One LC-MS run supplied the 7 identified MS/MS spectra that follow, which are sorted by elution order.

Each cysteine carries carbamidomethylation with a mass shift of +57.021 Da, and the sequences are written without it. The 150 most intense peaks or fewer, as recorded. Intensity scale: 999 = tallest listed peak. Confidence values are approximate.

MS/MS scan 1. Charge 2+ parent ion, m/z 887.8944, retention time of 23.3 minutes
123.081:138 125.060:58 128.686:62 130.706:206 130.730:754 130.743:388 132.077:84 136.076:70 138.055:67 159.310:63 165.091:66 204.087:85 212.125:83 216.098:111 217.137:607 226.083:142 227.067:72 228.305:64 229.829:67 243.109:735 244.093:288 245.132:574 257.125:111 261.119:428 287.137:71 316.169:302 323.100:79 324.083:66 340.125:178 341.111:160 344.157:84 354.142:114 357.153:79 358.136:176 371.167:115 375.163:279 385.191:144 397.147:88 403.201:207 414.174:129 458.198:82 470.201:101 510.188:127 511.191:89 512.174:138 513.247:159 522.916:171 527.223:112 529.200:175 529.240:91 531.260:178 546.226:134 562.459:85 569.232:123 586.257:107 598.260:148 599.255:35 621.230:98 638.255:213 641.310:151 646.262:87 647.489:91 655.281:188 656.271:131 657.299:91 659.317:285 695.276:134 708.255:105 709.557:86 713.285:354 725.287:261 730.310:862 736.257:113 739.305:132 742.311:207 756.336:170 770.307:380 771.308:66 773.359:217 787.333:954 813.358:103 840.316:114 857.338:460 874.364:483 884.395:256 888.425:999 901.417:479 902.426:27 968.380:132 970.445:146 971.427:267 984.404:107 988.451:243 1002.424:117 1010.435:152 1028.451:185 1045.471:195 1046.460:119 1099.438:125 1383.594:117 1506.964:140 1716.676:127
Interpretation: MLASQQNQSGPSGNNQN (0.99)
Modifications: none; Chemical formula: C68H111N25O29S; Calculated mass: 1773.7700 Da; Bond coverage: 12 of 16; Precursor neutral mass: 1773.774 Da; Residues the ladder does not order: M1-L2, P11-S12, G13-N14, Q16-N17
Labelled peaks:
internal-SQ: 216.098
a(2): 217.137
y(2)-H2O: 243.109
y(2)-NH3: 244.093
b(2): 245.132
internal-QQ: 257.125
y(2): 261.119
internal-ASQ: 287.137
b(3): 316.169
internal-SQQ: 344.157
y(3)-H2O: 357.153
y(3)-NH3: 358.136
internal-QQN: 371.167
y(3): 375.163
b(4)-H2O: 385.191
b(4): 403.201
internal-GNNQ: 414.174
internal-SQQN: 458.198
internal-PSGNN: 470.201
b(5)-H2O: 513.247
y(5)-NH3: 529.200
b(5): 531.260
y(5): 546.226
internal-PSGNNQ: 598.260
b(6)-H2O: 641.310
b(6): 659.317
y(7)-NH3: 713.285
y(7): 730.310
b(7)-NH3: 756.336
y(8)-NH3: 770.307
y(8)-NH3 iso1: 771.308
b(7): 773.359
y(8): 787.333
y(9)-NH3: 857.338
y(9): 874.364
b(8)-NH3: 884.395
b(8): 901.417
b(8) iso1: 902.426
b(9)-H2O: 970.445
b(9)-NH3: 971.427
y(10)-H2O: 984.404
b(9): 988.451
y(10): 1002.424
b(10)-NH3: 1028.451
b(10): 1045.471
y(11)-NH3: 1099.438
b(14)-NH3: 1383.594

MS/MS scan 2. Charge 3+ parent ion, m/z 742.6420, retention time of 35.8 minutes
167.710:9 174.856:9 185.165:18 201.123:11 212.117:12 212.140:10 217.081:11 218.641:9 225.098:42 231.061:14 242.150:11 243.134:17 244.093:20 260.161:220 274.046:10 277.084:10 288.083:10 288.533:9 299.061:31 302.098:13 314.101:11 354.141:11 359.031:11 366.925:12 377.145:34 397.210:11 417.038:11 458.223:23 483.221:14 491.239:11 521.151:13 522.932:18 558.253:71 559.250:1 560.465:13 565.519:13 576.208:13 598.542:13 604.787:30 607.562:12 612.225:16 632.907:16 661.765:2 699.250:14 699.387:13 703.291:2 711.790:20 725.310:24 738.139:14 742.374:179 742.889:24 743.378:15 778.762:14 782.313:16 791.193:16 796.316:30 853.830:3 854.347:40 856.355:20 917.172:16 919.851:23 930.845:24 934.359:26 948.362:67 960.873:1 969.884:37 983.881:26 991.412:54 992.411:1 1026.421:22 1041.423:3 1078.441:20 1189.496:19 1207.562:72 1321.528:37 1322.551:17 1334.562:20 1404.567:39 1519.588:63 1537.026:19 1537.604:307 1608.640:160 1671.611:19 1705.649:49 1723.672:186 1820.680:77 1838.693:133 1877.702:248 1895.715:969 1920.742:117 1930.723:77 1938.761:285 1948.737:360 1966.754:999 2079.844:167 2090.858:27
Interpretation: HSEEELEHSQDTDADDGALQ (0.99)
Modifications: none; Chemical formula: C88H132N26O42; Calculated mass: 2224.8992 Da; Bond coverage: 16 of 19; Precursor neutral mass: 2224.904 Da; Residues the ladder does not order: H1-S2, Q10-D11
Labelled peaks:
internal-SE: 217.081
b(2): 225.098
internal-DD: 231.061
y(2)-H2O: 242.150
y(2)-NH3: 243.134
internal-QD: 244.093
y(2): 260.161
internal-DDG: 288.083
internal-DAD: 302.098
b(3): 354.141
b(5): 612.225
b(12)++: 711.790
b(6): 725.310
b(14)-NH3++: 796.316
b(15)-NH3++: 853.830
b(7): 854.347
b(16)++: 919.851
b(17)++: 948.362
b(18)++: 983.881
b(8): 991.412
b(8) iso1: 992.411
b(9): 1078.441
b(11): 1321.528
b(12)-H2O: 1404.567
b(13)-H2O: 1519.588
b(13): 1537.604
b(14): 1608.640
b(15)-H2O: 1705.649
b(15): 1723.672
b(16)-H2O: 1820.680
b(16): 1838.693
b(17)-H2O: 1877.702
b(17): 1895.715
a(18): 1938.761
b(18)-H2O: 1948.737
b(18): 1966.754
b(19): 2079.844

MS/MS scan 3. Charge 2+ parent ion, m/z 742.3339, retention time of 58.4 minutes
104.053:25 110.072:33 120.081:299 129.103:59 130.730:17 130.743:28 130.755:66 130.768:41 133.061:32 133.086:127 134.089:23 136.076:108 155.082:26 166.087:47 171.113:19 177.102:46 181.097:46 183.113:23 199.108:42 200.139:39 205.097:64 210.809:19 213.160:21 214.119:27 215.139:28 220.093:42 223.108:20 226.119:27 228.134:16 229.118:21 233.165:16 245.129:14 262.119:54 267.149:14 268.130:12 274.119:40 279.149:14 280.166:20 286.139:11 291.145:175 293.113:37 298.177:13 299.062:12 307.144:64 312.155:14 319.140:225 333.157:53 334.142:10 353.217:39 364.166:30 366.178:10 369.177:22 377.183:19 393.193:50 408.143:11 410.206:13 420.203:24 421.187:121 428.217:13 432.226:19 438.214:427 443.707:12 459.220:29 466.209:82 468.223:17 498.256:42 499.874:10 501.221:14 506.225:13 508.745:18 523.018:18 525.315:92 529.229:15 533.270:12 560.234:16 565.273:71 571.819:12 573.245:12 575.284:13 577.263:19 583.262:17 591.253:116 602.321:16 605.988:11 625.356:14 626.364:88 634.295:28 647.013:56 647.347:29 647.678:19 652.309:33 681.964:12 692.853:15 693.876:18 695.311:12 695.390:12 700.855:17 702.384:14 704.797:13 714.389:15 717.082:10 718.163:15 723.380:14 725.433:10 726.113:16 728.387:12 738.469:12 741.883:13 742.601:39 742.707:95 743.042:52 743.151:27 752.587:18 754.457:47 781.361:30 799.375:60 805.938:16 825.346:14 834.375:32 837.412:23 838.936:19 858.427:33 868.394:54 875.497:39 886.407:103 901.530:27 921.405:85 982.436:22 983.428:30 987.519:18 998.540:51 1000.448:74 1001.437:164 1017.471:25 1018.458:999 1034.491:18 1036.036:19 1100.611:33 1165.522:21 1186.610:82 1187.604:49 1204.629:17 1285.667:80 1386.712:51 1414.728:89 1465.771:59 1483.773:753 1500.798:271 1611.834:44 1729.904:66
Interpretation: FGGGFPSGSVHSFSN (0.99)
Modifications: none; Chemical formula: C67H90N18O21; Calculated mass: 1482.6528 Da; Bond coverage: 9 of 14; Precursor neutral mass: 1482.653 Da; Residues the ladder does not order: F1-G2, G8-V10, H11-F13
Labelled peaks:
imm H: 110.072
imm F: 120.081
y(1): 133.061
a(2): 177.102
b(2): 205.097
y(2): 220.093
b(3): 262.119
a(4): 291.145
b(4): 319.140
internal-PSGSV: 428.217
a(5): 438.214
b(5): 466.209
y(10)-NH3++: 501.221
internal-PSGSVH: 565.273
y(5)-H2O: 573.245
y(11)++: 583.262
y(5): 591.253
y(8): 834.375
y(9): 921.405
y(10)-H2O: 1000.448
y(10)-NH3: 1001.437
y(10): 1018.458
y(11): 1165.522

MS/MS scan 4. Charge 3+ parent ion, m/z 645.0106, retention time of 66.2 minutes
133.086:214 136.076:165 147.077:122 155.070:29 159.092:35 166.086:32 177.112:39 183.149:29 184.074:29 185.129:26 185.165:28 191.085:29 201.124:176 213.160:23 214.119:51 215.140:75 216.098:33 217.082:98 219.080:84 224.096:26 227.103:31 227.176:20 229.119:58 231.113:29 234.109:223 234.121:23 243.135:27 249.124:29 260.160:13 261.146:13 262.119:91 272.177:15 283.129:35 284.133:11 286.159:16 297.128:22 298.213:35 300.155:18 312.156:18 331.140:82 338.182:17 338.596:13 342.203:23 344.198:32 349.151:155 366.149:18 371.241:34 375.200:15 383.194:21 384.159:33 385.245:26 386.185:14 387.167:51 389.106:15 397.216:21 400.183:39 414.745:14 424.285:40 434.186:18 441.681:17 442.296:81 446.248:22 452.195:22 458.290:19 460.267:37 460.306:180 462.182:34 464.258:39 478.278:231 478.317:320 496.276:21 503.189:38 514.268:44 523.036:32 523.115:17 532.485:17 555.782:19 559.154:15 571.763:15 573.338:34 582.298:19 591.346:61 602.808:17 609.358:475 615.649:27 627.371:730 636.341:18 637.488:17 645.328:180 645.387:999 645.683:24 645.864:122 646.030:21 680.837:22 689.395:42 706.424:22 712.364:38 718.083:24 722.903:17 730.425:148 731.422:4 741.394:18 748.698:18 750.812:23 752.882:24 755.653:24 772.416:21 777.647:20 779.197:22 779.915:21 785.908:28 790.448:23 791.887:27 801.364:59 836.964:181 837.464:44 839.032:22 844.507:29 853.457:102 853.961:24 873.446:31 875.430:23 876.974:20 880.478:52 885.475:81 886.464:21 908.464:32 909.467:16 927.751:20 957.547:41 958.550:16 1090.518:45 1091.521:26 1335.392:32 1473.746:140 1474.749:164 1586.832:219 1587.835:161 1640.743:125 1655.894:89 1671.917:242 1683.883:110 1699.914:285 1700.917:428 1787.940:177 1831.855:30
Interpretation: DIERPTYTNLNRLISQ (0.99)
Modifications: none; Chemical formula: C83H137N25O28; Calculated mass: 1932.0065 Da; Bond coverage: 11 of 15; Precursor neutral mass: 1932.010 Da; Residues the ladder does not order: D1-I2, E3-R4, P5-T6, N11-R12
Labelled peaks:
imm Y: 136.076
y(1): 147.077
a(2): 201.124
y(2)-H2O: 216.098
y(2)-NH3: 217.082
b(2): 229.119
y(2): 234.109
b(4)-NH3++: 249.124
b(4): 514.268
b(6): 712.364
y(6): 730.425
y(6) iso1: 731.422
y(13)-NH3++: 779.915
b(7): 875.430
y(8): 957.547
y(8) iso1: 958.550
b(9): 1090.518
b(9) iso1: 1091.521
b(12): 1473.746
b(12) iso1: 1474.749
b(13): 1586.832
b(13) iso1: 1587.835
a(14): 1671.917
b(14): 1699.914
b(14) iso1: 1700.917

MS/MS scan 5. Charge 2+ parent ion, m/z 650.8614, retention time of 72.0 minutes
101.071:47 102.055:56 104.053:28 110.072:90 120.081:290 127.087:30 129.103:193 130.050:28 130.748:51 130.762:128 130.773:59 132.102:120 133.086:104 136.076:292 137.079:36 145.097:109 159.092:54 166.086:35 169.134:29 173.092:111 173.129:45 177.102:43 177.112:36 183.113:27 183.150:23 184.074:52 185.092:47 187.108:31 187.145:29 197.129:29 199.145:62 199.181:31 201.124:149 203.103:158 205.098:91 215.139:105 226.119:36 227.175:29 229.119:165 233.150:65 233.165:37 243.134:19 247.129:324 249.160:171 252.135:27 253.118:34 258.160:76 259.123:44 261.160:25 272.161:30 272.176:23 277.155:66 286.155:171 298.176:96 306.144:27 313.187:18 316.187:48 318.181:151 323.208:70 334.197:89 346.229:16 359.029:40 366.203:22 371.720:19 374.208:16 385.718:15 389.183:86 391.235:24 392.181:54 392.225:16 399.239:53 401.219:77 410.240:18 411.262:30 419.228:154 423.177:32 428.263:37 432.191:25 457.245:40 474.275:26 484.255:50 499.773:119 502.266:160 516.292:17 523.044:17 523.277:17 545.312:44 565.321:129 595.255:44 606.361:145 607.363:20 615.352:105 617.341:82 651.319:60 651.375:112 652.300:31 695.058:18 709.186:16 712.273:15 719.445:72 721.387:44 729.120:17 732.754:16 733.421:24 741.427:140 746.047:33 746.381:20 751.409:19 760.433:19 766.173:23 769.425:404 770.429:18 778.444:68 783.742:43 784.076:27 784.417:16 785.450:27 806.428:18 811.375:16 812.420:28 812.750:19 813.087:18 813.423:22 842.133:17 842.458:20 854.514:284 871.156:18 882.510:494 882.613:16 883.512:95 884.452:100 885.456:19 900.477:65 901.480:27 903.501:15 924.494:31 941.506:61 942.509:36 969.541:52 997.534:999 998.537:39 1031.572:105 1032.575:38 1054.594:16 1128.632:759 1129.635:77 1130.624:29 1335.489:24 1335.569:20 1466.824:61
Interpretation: ATPPKSPVYLDL (0.99)
Modifications: none; Chemical formula: C61H97N13O18; Calculated mass: 1299.7075 Da; Bond coverage: 8 of 11; Precursor neutral mass: 1299.708 Da; Residues the ladder does not order: P4-K5, S6-V8
Labelled peaks:
y(1): 132.102
imm Y: 136.076
imm Y iso1: 137.079
a(2): 145.097
b(2): 173.092
y(2)-H2O: 229.119
y(2): 247.129
b(3)-H2O: 252.135
internal-PKS: 313.187
internal-PPK: 323.208
internal-YLD: 392.181
internal-PPKS: 410.240
y(9)++: 516.292
y(4): 523.277
internal-PPKSPV: 606.361
internal-PPKSPV iso1: 607.363
y(11)++: 615.352
b(8)-H2O: 760.433
b(8): 778.444
y(7): 806.428
b(9)-NH3: 924.494
b(9): 941.506
b(9) iso1: 942.509
y(9): 1031.572
y(9) iso1: 1032.575
b(10): 1054.594
y(10): 1128.632
y(10) iso1: 1129.635

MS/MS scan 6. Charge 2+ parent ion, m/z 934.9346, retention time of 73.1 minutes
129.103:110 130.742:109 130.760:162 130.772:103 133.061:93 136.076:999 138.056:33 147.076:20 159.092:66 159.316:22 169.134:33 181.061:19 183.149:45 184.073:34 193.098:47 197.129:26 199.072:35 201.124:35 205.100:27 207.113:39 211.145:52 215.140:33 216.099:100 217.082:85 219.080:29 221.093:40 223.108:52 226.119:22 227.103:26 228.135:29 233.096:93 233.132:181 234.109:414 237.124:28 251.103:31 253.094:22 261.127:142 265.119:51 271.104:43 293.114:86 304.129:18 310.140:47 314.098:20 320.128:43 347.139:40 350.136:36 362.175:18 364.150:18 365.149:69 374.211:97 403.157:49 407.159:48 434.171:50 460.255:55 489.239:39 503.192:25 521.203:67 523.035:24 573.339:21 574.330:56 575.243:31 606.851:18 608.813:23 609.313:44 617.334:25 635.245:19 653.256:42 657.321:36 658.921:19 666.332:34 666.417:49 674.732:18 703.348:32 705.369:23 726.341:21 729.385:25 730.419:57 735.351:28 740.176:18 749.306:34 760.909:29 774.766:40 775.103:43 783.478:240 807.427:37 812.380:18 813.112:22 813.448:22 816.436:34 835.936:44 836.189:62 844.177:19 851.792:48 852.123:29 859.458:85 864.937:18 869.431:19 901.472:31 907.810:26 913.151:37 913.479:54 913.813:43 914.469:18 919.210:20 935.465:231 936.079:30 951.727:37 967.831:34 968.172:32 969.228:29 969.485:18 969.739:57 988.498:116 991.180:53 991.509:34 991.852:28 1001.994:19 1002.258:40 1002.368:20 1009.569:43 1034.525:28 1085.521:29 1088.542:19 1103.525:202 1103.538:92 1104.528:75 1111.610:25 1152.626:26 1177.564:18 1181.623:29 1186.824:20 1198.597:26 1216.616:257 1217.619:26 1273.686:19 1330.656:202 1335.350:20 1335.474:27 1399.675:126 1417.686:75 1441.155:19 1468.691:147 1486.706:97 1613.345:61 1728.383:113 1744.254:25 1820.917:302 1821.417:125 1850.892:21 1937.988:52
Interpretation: M[Oxidation]IIDKLEEDINSSMTN (0.99)
Modifications: oxidation on M1; Chemical formula: C76H129N19O31S2; Calculated mass: 1867.8543 Da; Bond coverage: 14 of 15; Precursor neutral mass: 1867.855 Da; Residues the ladder does not order: M1-I2
Labelled peaks:
y(1): 133.061
b(2)-CH4SO: 197.129
y(2)-H2O: 216.099
y(2)-NH3: 217.082
a(2): 233.132
y(2): 234.109
b(2): 261.127
internal-SMT: 320.128
y(3)-H2O: 347.139
y(3): 365.149
b(3): 374.211
internal-SSMT: 407.159
y(4)-H2O: 434.171
b(4): 489.239
y(5)-H2O: 521.203
b(10)++: 608.813
b(5): 617.334
y(6)-H2O: 635.245
y(6): 653.256
b(11)-NH3++: 657.321
b(6)-CH4SO: 666.417
b(6): 730.419
y(7)-NH3: 749.306
b(7): 859.458
b(8): 988.498
b(9)-H2O: 1085.521
b(9): 1103.525
b(9) iso1: 1104.528
b(10)-H2O: 1198.597
b(10): 1216.616
b(10) iso1: 1217.619
b(11): 1330.656
b(12)-H2O: 1399.675
b(12): 1417.686
b(13)-H2O: 1486.706

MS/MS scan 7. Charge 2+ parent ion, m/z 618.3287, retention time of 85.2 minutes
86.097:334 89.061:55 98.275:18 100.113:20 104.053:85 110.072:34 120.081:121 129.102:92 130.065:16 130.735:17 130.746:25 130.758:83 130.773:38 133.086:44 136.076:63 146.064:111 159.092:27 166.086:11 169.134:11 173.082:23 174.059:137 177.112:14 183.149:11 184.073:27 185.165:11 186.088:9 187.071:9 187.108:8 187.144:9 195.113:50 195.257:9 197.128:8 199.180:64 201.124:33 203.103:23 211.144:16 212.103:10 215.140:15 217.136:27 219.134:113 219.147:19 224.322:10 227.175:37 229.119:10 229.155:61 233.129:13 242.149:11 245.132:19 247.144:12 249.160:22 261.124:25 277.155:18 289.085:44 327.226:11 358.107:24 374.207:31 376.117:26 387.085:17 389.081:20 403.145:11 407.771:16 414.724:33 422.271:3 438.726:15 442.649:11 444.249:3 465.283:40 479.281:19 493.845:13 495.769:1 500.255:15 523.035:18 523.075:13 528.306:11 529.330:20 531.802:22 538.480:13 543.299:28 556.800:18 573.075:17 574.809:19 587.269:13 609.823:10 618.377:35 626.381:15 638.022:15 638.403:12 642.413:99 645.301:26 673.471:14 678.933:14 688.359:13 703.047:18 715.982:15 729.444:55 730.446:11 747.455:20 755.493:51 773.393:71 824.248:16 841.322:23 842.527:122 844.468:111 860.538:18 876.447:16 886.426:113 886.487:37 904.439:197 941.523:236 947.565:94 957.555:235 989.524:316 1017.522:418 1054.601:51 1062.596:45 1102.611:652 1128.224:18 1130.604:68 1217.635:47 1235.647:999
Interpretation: [Acetyl]-MDSLRKMLIS (0.99)
Modifications: acetylation on the N-terminus; Chemical formula: C52H94N14O16S2; Calculated mass: 1234.6414 Da; Bond coverage: 9 of 9; Precursor neutral mass: 1234.643 Da; Residues the ladder does not order: none
Labelled peaks:
imm L/I: 86.097
imm M: 104.053
a(1): 146.064
b(1): 174.059
y(2)-H2O: 201.124
y(2): 219.134
b(2): 289.085
b(3)-H2O: 358.107
b(3): 376.117
y(8)-H2O++: 465.283
b(8)-H2O++: 500.255
internal-LRKM: 529.330
y(9)++: 531.802
b(9)-H2O++: 556.800
b(5): 645.301
y(6)-H2O: 729.444
y(6)-H2O iso1: 730.446
y(6): 747.455
b(6): 773.393
y(7)-H2O: 842.527
y(7): 860.538
a(7): 876.447
b(7)-H2O: 886.426
b(7): 904.439
y(8): 947.565
a(8): 989.524
b(8): 1017.522
y(9): 1062.596
a(9): 1102.611
b(9): 1130.604
parent: 1235.647

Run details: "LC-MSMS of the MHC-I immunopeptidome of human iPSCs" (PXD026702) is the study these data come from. Origin (species): Homo sapiens. The study profiles MHC class I-presented peptides of human induced pluripotent stem cells to find pluripotency-associated peptides that could serve as shared tumor-specific antigens. Three iPSC lines were analysed either untreated or after interferon gamma treatment to raise MHC-I levels, each in two technical injections. Sample conditions: strain: Fibro-iPSC; material: cells; treatment: untreated; extract: MHC class I immunoprecipitation (W6/32). A protease was not used on the sample before the peptides were measured. Data acquired on Q Exactive HF.